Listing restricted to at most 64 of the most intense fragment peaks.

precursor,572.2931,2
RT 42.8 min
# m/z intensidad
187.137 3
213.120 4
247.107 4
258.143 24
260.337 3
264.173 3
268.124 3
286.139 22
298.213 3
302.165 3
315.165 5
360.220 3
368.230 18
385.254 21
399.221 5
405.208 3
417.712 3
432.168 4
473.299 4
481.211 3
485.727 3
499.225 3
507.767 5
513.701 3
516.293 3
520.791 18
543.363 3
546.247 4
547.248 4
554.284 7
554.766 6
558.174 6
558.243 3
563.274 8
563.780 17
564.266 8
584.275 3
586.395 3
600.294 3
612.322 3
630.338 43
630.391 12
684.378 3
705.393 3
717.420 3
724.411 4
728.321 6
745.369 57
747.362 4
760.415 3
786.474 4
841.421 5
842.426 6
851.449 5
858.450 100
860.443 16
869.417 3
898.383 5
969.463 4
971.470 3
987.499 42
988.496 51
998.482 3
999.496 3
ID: (+57.02)-VELDNMPLR, 0.85
Calculated mass: 1142.5754 Da
Mass error: -3.3 ppm
Intensity explained: 65%
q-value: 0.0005
Protein: Non-POU domain-containing octamer-binding protein (NONO, Q15233)
Location: 127-135
Species: Homo sapiens
Precursor neutral mass: 1142.572 Da
Annotated peaks: 385.254 -> y3 | 516.293 -> y4 | 630.338 -> y5 | 745.369 -> y6 | 858.450 -> y7 | 987.499 -> y8 | 286.139 -> b2 | 399.221 -> b3 | 969.463 -> b8 | 368.230 -> y3-NH3 | 841.421 -> y7-NH3 | 258.143 -> a2 | 563.780 -> prec-NH3^2 | 842.426 -> y7-NH3 M+1 | 988.496 -> y8 M+1

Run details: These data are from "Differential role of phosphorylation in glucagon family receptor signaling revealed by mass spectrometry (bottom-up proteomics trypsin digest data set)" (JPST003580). The sample derives from Homo sapiens. The sample: strain: FreeStyle 293-F; material: cells; treatment: biotinylated GCGR antagonist; dose: 1 µM; time: 10 min. Protein cleavage by trypsin.